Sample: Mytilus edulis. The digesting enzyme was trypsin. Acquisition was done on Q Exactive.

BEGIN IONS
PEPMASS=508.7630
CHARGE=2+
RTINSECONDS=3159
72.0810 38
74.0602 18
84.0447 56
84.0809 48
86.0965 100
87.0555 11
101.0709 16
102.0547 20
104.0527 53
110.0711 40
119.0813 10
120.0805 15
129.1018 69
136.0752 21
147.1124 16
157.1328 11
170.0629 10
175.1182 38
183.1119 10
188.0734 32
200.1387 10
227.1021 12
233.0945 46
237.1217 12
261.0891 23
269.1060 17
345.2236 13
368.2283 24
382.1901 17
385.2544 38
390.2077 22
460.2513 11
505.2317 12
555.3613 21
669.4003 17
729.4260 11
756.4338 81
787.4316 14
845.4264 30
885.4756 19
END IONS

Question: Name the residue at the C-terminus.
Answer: R (arginine).

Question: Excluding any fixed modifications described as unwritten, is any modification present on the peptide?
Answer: No modifications to list.

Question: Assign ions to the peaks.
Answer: 175.1182 y1; 385.2544 y3; 555.3613 y5; 669.4003 y6; 756.4338 y7; 885.4756 y8; 261.0891 b2; 368.2283 y3-NH3; 233.0945 a2; 84.0447 imm. E-H2O; 86.0965 imm. L/I; 87.0555 imm. N; 102.0547 imm. E; 104.0527 imm. M

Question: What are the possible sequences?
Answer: MESNGLPLR
Certainty: confident, 99%
Also possible: none found

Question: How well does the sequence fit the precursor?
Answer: The calculated m/z is 508.7633, so the error is -0.6 ppm.

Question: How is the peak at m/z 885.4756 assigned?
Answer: m/z 885.4756 is identified as y8, representing the last 8 residues (ESNGLPLR), charge 1+.

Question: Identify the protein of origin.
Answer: Guanylate cyclase (MEDL_48996, A0A8S3TZ56), residues 1005 to 1013.